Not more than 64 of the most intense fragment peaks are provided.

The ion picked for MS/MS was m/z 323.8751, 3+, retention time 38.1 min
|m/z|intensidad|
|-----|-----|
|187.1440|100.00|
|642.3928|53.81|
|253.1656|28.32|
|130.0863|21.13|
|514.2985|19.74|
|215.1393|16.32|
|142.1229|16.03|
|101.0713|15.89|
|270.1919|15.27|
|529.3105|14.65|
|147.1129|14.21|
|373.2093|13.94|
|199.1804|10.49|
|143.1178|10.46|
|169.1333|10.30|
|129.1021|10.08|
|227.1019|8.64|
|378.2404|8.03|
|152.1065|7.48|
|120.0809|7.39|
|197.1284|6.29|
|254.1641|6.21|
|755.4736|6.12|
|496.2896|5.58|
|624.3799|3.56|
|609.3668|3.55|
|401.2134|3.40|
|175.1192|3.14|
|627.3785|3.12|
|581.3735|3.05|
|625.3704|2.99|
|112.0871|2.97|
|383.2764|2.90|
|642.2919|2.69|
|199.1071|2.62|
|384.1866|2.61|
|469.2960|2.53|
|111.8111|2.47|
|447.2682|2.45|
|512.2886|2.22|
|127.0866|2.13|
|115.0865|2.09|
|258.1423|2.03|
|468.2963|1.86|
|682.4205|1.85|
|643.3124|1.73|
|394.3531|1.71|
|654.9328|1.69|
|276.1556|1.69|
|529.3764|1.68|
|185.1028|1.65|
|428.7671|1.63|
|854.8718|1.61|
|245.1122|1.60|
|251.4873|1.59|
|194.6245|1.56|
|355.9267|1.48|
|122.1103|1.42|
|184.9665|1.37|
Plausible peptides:
- LTLLRPEK, probability 99%
Mass error: +1.7 ppm
Cleavages seen: 7 of 7
From protein: Mucin-16 (MUC16, Q8WXI7)
Taxon: Homo sapiens
Peak labels:
- a2, 187.14
- y5, 642.39
- y1-NH3, 130.09
- b2, 215.14
- internal LR, 270.19
- y4, 529.31
- y1, 147.11
- y3, 373.21
- y1-H2O, 129.10
- internal PE, 227.10
- y6 2+, 378.24
- b2-H2O, 197.13
- y6, 755.47
- internal LRPE, 496.29
- y5-H2O, 624.38
- y5-NH3, 625.37
- immonium R-NH3, 112.09
- internal LLR, 383.28
- internal PE-CO, 199.11
- y4-NH3, 512.29
- y2-H2O, 258.14
- y2, 276.16
- y7 2+, 428.77

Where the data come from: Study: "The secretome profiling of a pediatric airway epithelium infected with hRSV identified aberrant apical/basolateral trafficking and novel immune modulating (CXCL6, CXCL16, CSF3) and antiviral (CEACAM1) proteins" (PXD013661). The sample was sourced from Homo sapiens. Protease used: trypsin. Which instrument and fragmentation? Q Exactive and HCD.